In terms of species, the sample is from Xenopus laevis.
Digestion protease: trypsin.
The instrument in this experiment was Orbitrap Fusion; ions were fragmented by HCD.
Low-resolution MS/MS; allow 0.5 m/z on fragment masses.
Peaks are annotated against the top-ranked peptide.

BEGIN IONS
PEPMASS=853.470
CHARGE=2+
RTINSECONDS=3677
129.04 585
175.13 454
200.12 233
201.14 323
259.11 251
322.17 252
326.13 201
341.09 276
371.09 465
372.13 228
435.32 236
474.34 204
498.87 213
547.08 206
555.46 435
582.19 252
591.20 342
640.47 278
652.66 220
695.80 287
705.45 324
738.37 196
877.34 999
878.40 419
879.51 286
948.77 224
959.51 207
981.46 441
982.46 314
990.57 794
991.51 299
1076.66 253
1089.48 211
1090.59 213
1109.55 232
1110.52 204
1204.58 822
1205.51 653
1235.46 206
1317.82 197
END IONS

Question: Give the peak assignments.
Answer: 175.13: y1 +R; 591.20: y5; 877.34: y8 +GQT; 990.57: y9 +I; 1089.48: y10 +V; 1204.58: y11 +D; 1317.82: y12 +I; 201.14: b2 +IS; 259.11: y2-NH3; 371.09: b4-H2O; 474.34: a5; 878.40: y8 isotope; 991.51: y9 isotope; 1205.51: y11 isotope

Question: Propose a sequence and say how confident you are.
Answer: ISSTIDVIGQTTTITR (prob. 99%)

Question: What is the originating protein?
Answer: Pre-mRNA 3'-end-processing factor FIP1 (fip1l1.S, A0A8J1LRH3), residues 274 to 289 (not unique: other genes encoding it, 2).